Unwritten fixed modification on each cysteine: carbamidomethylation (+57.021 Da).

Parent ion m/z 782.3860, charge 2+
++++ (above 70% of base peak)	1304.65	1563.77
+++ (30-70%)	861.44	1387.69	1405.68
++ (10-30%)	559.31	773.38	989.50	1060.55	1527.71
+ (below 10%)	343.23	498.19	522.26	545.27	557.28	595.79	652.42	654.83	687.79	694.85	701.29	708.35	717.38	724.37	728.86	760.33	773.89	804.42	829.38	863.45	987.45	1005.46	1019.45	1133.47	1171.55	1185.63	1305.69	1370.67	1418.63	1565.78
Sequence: ASTPFAQGSSAPSLSR
Posterior probability: 99%
Formula: C66H106N20O24
Monoisotopic mass: 1562.7689 Da
Share of listed intensity explained: 83%
Taxon: Periconia digitata
Observed mass: 1562.757 Da
Interpreted peaks:
559.31 y(5)
717.38 y(7)
804.42 y(8)
861.44 y(9)
989.50 y(10)
1060.55 y(11)
1304.65 y(13)
1405.68 y(14)
1005.46 b(11)
522.26 y(11)-NH3++
595.79 y(12)-NH3++
1387.69 y(14)-H2O
694.85 y(14)-NH3++
557.28 b(6)-H2O
829.38 b(9)-H2O
987.45 b(11)-H2O
1171.55 b(13)-H2O
773.38 parent-H2O++
1563.77 parent

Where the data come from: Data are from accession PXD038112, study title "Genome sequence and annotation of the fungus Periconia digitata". Sample source (organism): Periconia digitata. Digestion of the proteins employed trypsin. Note that the instrument was timsTOF Pro.